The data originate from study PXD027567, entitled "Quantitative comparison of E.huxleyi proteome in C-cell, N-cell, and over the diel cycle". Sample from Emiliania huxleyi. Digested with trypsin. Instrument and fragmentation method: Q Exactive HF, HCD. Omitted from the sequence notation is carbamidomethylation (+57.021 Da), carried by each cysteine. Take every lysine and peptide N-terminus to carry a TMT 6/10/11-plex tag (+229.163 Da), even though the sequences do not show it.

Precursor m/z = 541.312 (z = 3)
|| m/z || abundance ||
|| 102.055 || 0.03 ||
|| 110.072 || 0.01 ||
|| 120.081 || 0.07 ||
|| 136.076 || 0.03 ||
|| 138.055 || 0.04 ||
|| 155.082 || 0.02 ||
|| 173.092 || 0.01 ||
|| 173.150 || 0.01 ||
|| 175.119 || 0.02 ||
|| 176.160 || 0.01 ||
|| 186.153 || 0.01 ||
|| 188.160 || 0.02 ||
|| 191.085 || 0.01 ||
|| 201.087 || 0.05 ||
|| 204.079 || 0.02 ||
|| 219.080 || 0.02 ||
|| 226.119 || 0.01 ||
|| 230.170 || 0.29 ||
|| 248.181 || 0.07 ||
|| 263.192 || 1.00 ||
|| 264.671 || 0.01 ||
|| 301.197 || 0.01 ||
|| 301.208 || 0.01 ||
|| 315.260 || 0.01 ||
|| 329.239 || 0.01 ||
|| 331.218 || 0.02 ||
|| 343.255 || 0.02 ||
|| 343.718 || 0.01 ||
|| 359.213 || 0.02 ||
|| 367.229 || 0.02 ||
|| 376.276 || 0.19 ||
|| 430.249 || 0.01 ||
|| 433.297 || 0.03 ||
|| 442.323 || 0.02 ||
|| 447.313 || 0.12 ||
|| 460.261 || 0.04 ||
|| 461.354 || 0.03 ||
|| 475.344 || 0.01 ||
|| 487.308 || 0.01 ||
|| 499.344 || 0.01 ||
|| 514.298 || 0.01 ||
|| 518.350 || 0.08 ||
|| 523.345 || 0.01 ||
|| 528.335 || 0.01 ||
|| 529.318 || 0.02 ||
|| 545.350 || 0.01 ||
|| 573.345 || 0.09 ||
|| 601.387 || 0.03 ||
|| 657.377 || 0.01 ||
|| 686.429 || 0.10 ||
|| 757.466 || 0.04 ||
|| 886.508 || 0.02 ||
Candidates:
#1 ETLLAEAM(+15.99)AAK - high
Calculated monoisotopic mass: 1620.9162 Da
Intensity explained: 38%
Bonds covered: 9 of 10
Protein match: Uncharacterized protein (EMIHUDRAFT_435303, R1CRC7)
Position in protein: 237-247
Organism: Emiliania huxleyi
Measured neutral mass: 1620.914 Da
Assignments:
- cleaved tag, 230.170
- y1, 376.276
- y2, 447.313
- b4, 686.429
- b3, 573.345
- y3, 518.350
- b5, 757.466
- b2, 460.261
- immonium E, 102.055
- y4-CH4SO, 601.387
- b6, 886.508
- b1, 359.213
- a1, 331.218
- a3, 545.350